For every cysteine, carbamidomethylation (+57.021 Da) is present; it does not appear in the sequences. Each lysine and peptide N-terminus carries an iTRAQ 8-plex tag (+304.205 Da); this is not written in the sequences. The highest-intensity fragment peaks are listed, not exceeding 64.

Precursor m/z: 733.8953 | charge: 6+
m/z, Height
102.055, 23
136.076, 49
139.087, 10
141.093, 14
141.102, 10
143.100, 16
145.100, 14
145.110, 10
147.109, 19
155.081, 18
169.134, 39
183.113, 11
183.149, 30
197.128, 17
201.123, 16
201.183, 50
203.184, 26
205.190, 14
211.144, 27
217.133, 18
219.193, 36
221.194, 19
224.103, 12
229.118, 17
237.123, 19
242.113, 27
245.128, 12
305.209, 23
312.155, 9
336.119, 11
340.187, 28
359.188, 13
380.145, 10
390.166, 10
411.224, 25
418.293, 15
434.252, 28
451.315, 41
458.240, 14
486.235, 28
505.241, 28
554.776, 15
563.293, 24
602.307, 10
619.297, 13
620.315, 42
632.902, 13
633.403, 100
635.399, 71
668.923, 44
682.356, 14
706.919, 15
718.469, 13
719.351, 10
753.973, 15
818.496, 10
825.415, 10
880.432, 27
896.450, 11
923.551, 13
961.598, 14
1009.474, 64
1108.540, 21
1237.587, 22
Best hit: EEGPYEVEVTYDGVPVPGSPFPLEAVAPTKPSK (good, 90%)
Chemical formula: C181[13C]21H313N44[15N]3O61; Theoretical neutral mass: 4397.3451 Da; Precursor mass error: -3.8 ppm; Measured neutral mass: 4397.328 Da; Residues the ladder does not order: P4-Y5, V9-F21, P22-L23, A25-V26, P28-K30, P31-S32
Fragment matches: 451.315 y1, 635.399 y3, 633.403 y6++, 668.923 y7++, 753.973 y9++, 818.496 y10++, 923.551 y12++, 434.252 b1, 563.293 b2, 620.315 b3, 880.432 b5, 1009.474 b6, 1108.540 b7, 1237.587 b8, 602.307 b3-H2O, 155.081 int(GP), 169.134 int(VP-CO), 183.113 int(VT-H2O), 183.149 int(PL-CO), 197.128 int(VP), 201.123 int(VT), 211.144 int(PL), 217.133 int(PF-CO), 224.103 int(PGS-H2O), 229.118 int(EV), 242.113 int(PGS), 245.128 int(PF), 336.119 int(YDG), 340.187 int(PLE), 380.145 int(TYD), 390.166 int(PYE), 411.224 int(PLEA), 486.235 int(PGSPF), 102.055 imm E, 136.076 imm Y, 305.209 whole tag

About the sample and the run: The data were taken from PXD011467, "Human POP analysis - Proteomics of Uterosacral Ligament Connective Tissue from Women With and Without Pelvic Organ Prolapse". The sample originates from Homo sapiens. Conditions of this sample: material: uterosacral ligament connective tissue. The proteins underwent trypsin digestion. Spectra from Q Exactive.